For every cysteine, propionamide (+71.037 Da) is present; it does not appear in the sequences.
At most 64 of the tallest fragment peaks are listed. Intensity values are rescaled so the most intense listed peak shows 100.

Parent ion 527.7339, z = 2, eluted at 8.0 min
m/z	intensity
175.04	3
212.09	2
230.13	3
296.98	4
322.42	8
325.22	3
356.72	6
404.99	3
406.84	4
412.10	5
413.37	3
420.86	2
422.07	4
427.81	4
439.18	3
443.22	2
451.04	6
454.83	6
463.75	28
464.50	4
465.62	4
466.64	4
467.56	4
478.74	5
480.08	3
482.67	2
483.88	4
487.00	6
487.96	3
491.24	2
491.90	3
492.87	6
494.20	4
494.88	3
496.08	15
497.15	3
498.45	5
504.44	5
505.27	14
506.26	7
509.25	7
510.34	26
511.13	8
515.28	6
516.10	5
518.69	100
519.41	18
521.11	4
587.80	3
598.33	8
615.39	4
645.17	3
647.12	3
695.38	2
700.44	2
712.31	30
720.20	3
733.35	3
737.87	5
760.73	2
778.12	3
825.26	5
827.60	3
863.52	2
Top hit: GATLNM[+15.9949]EM[+15.9949]R
How sure: almost certain
Monoisotopic mass: 1053.4583 Da; Precursor error: -4.8 ppm; Cleavages seen: 6 of 8; Source protein: DNA-directed RNA polymerase subunit alpha (rpoA, A0A4P9CA72); Position in protein: 133-141; Measured neutral mass: 1053.453 Da; Order taken from the database: G1-A2, M6-E7
Fragment assignments: 175.04 y(1); 598.33 y(4); 712.31 y(5); 463.75 y(7) 2+; 230.13 b(3); 733.35 b(7); 212.09 b(3)-H2O; 325.22 b(4)-H2O; 439.18 b(5)-H2O; 518.69 prec-H2O 2+

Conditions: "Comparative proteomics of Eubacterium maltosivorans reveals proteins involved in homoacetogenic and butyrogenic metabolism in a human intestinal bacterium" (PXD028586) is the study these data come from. Sample: Eubacterium maltosivorans. Sample conditions: material: cells; time: late exponential phase. Protein cleavage by trypsin. Mass spectrometer: LTQ Orbitrap. Fragmentation method: CID. Low-resolution MS/MS; allow 0.5 m/z on fragment masses.